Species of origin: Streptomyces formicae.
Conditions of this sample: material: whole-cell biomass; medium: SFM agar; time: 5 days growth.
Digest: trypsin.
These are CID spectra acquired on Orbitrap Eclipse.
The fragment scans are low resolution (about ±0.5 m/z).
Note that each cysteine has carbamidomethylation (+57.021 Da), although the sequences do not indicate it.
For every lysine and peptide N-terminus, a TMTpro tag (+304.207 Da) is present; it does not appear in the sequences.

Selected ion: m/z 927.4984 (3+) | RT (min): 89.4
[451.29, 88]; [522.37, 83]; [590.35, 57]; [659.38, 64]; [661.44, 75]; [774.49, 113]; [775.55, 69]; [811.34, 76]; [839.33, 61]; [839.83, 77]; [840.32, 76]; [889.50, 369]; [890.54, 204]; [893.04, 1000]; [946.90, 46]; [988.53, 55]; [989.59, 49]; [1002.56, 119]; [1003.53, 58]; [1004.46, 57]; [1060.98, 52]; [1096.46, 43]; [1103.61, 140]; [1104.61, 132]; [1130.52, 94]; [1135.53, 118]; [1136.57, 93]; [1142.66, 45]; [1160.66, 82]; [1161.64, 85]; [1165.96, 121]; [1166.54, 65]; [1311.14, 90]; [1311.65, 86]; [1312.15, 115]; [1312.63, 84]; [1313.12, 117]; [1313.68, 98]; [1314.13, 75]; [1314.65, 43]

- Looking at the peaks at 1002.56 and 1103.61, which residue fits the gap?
  For a gap of 101.05, the match is threonine (T), with residue mass 101.05.

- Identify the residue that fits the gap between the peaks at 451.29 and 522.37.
  The separation is 71.08, consistent with alanine (A) at residue mass 71.04.

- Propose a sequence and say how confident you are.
  TLAALDLTGPECVFVDDHAK
Confidence: 99%

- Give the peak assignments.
  451.29 y1, 522.37 y2, 590.35 b3, 659.38 y3, 661.44 b4, 774.49 b5 or y4, 811.34 y11++, 839.33 y12++, 889.50 b6 or y5, 988.53 y6, 1002.56 b7, 1003.53 b7 iso1, 1103.61 b8, 1130.52 b18++, 1135.53 y7, 1136.57 y7 iso1, 1142.66 b9-H2O, 1160.66 b9, 1165.96 b19++

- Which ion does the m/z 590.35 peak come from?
  The peak at m/z 590.35 belongs to b3, i.e. the first 3 residues (TLA), charge 1+.

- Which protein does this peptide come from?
  HAD-superfamily hydrolase subfamily IA, variant 3 (KY5_7256, A0A291QLC2), residues 172 to 191.

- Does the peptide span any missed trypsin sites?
  It has none.

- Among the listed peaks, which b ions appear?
  b3, b4, b7, b8, b9, b18 and b19.